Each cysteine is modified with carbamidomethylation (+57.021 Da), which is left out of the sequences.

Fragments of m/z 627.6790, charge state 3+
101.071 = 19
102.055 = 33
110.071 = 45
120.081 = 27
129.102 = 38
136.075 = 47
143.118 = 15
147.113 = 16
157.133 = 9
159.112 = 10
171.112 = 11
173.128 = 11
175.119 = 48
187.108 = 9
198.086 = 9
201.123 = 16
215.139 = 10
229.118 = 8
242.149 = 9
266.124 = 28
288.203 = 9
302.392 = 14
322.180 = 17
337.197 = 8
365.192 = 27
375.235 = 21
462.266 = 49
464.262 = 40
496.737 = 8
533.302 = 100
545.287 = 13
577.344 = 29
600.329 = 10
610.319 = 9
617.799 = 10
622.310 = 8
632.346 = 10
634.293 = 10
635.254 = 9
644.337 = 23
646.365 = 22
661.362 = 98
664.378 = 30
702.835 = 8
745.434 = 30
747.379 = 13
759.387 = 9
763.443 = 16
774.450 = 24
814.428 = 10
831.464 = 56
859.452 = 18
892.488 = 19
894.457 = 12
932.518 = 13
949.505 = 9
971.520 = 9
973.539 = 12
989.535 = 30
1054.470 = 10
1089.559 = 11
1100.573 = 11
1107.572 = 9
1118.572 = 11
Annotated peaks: {"175.119": "y(1)", "288.203": "y(2)", "375.235": "y(3)", "462.266": "y(4)", "533.302": "y(5)", "661.362": "y(6)", "774.450": "y(7)", "831.464": "y(8)", "932.518": "y(9)", "989.535": "y(10)", "1118.572": "y(11)", "266.124": "b(3)", "365.192": "b(4)", "464.262": "b(5)", "577.344": "b(6)", "664.378": "b(7)", "763.443": "b(8)", "892.488": "b(9)", "949.505": "b(10)", "1107.572": "b(12)", "644.337": "y(6)-NH3", "322.180": "y(6)-H2O^2", "814.428": "y(8)-NH3", "971.520": "y(10)-H2O", "1100.573": "y(11)-H2O", "600.329": "y(12)-H2O^2", "646.365": "b(7)-H2O", "745.434": "b(8)-H2O", "1089.559": "b(12)-H2O", "545.287": "b(12)-H2O^2", "101.071": "a(2)", "337.197": "a(4)", "143.118": "int GL-CO", "159.112": "int SV-CO", "171.112": "int GL", "173.128": "int LS-CO", "187.108": "int SV", "201.123": "int LS", "229.118": "int VE", "242.149": "int LQ", "102.055": "imm(E)", "110.071": "imm(H)"}
Candidate: AGHVVLSVEGTGLQASSLR
Reliability: 99%
Monoisotopic mass: 1880.0116 Da
Explained intensity: 76%
Cleavages seen: 16 of 18
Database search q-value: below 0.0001
Observed mass: 1880.015 Da

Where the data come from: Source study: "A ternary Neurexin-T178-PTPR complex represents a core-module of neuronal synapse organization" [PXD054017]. Organisms in this study: Mus musculus and Rattus norvegicus. Sample conditions: material: brain membrane fraction; treatment: none (input membranes); method: Q Exactive HF-X, HCD top25. Proteins were digested with trypsin. Method used for fragmentation: HCD.